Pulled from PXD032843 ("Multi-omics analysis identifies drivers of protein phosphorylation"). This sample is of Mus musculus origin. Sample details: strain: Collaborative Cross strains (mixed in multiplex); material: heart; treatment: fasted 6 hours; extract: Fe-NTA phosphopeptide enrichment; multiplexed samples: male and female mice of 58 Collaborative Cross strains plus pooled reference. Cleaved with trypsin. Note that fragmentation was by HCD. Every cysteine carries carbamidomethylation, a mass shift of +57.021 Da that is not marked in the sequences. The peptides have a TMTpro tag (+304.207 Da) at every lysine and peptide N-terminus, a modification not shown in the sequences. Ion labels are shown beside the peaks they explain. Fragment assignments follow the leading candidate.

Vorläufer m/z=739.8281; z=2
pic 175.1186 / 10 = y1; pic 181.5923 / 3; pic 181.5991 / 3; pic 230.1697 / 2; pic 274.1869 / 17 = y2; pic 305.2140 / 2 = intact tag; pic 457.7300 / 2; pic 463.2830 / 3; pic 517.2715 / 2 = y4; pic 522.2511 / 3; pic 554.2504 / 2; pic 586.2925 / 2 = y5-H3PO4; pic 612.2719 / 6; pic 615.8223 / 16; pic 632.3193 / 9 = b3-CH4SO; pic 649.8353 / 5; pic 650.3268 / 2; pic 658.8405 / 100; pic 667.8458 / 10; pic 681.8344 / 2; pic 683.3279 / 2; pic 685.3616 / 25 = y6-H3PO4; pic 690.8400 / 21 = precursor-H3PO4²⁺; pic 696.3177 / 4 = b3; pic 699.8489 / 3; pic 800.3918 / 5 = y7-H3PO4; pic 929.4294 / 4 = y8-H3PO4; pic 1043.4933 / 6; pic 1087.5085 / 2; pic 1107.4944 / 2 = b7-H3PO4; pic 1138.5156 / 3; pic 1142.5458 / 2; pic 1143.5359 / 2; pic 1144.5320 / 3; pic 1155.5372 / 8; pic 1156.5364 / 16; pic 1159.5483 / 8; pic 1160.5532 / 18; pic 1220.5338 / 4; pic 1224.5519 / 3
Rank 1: M[Oxidation]EDVS[Phospho]NEVR
Reliability: confident, 99%
Modifications: oxidation on M1 and phosphorylation on S5
Formula: C50[13C]7H97N14[15N]2O25PS
Monoisotopic mass: 1477.6445 Da
Precursor mass error: -1.9 ppm
Share of listed intensity explained: 30%
Cleavages seen: 4 of 8
Protein: Versican core protein (Vcan, E9PYH0)
Residues: 2277-2285
Precursor neutral mass: 1477.642 Da
Residues whose order the peaks leave open: M1-D3, V4-S5, N6-E7